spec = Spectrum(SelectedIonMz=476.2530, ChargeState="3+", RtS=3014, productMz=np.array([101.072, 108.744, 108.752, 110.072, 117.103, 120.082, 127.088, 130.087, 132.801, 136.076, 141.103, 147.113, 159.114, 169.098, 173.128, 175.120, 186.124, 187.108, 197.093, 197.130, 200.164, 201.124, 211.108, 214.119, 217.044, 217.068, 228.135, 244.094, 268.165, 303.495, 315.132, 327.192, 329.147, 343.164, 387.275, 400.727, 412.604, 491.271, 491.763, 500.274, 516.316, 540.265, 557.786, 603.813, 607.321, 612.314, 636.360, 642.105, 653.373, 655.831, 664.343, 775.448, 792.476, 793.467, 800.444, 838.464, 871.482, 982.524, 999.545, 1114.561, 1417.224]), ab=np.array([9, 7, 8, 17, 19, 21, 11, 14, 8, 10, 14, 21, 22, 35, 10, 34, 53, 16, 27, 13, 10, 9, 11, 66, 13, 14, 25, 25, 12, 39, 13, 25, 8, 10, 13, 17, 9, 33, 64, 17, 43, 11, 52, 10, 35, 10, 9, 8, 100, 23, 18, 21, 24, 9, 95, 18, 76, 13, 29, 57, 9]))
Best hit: VNVDQAFHELVR - firm, 99%
Elemental formula: C63H99N19O19
Error: +0.5 ppm
Intensity explained: 67%
Cleavages seen: 10 of 11
Protein: Ras-like protein 2 (Ras64B, P04388)
Neutral mass: 1425.737 Da
Order not fixed by the main ion series: L10-V11
Fragment assignments: 653.37 (y5), 800.44 (y6), 871.48 (y7), 214.12 (b2), 491.76 (y8-NH3²⁺), 1114.56 (y9), 186.12 (a2), 557.79 (y9²⁺), 516.32 (y4), 607.32 (y10²⁺), 175.12 (y1), 491.27 (y8-H2O²⁺), 999.55 (y8), 197.09 (b2-NH3), 244.09 (internal DQ), 327.19 (y5²⁺), 655.83 (y11-NH3²⁺), 120.08 (immonium F), 664.34 (y11²⁺), 500.27 (y8²⁺), 110.07 (immonium H), 400.73 (y6²⁺), 982.52 (y8-NH3), 315.13 (internal DQA), 387.28 (y3), 343.16 (internal VDQ), 101.07 (immonium Q), 329.15 (internal NVD)

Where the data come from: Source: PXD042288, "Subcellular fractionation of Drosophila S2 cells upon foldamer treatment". The material is from Drosophila melanogaster. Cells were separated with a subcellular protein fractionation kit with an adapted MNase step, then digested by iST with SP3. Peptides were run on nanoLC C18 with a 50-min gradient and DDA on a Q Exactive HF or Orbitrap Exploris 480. The sample: material: cultured cells; medium: Schneider's Drosophila medium; time: 48 h. The digest was prepared with trypsin. The fragmentation method was HCD, and the measurements were made on Q Exactive HF.